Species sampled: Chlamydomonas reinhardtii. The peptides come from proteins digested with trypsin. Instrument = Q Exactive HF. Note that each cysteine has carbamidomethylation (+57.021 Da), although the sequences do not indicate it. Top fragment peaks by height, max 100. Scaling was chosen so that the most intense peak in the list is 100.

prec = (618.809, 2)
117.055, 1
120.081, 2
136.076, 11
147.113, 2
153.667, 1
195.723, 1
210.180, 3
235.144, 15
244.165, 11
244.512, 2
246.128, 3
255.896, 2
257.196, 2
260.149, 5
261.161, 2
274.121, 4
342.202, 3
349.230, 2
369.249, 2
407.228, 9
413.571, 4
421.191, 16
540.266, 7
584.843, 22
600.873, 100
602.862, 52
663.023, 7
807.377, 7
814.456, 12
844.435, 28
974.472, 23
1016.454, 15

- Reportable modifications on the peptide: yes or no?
  No, none to report.

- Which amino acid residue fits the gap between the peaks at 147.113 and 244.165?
  The gap amounts to 97.052; the matching residue is proline (P) at residue mass 97.053.

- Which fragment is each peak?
  147.11 y1 | 244.17 y2 | 407.23 y3 | 814.46 y6 | 974.47 y7 | 235.14 a2 | 421.19 CLF internal | 120.08 immonium F | 136.08 immonium Y

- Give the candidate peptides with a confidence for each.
  - YVCLFFYPK [confident, 99%]

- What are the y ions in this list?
  y1, y2, y3, y6 and y7.

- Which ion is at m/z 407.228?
  The peak at m/z 407.228 is the ion y3, which here means the last 3 residues (YPK), charge 1+.